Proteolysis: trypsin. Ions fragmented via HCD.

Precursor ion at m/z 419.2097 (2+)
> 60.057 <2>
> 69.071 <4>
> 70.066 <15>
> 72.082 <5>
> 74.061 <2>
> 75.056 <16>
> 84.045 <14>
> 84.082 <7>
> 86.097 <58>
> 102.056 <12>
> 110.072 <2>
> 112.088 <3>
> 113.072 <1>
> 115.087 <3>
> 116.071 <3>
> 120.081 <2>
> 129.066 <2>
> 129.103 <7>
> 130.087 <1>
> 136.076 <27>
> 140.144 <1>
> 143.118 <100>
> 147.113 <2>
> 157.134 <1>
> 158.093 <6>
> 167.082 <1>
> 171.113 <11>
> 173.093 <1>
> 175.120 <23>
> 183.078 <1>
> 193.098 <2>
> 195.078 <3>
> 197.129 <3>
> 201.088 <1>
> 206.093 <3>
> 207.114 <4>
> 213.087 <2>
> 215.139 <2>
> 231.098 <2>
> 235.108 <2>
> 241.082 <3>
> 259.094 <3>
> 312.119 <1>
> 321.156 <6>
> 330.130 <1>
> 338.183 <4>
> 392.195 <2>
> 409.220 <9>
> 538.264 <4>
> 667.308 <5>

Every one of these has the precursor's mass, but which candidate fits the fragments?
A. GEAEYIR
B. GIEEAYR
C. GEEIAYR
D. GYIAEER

Select B (GIEEAYR).

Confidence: 0.99
Assignments:
84.045  imm. E-H2O
86.097  imm. L/I
102.056  imm. E
112.088  imm. R-NH3
136.076  imm. Y
143.118  a(2)
158.093  y(1)-NH3
171.113  b(2)
173.093  int EA-CO
175.120  y(1)
183.078  int EA-H2O
201.088  int EA
207.114  int AY-CO
231.098  int EE-CO
235.108  int AY
241.082  int EE-H2O
259.094  int EE
312.119  int EEA-H2O
321.156  y(2)-NH3
330.130  int EEA
338.183  y(2)
392.195  y(3)-NH3
409.220  y(3)
538.264  y(4)
667.308  y(5)